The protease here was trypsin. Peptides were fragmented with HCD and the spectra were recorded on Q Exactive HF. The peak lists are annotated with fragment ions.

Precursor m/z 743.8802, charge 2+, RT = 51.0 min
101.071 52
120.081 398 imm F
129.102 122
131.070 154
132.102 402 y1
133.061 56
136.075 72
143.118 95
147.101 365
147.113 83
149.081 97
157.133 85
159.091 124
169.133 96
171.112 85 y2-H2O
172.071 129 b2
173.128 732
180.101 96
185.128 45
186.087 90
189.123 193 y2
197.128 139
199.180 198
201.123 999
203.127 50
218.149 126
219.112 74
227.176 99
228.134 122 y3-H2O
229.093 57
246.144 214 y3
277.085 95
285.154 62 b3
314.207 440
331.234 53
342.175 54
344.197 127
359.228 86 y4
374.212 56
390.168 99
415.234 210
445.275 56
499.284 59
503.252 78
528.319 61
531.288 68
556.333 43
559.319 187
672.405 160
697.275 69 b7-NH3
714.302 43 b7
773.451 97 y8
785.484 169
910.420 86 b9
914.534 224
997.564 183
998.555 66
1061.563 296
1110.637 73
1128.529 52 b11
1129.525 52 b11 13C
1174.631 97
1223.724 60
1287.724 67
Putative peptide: GNLDNAEPVFAIGGL (99%)
Formula: C66H103N17O22; Precursor error: -0.3 ppm; Share of listed intensity explained: 23%; Precursor neutral mass: 1485.746 Da; Residues the ladder does not order: G1-N2, D4-E7, P8-V9, F10-A11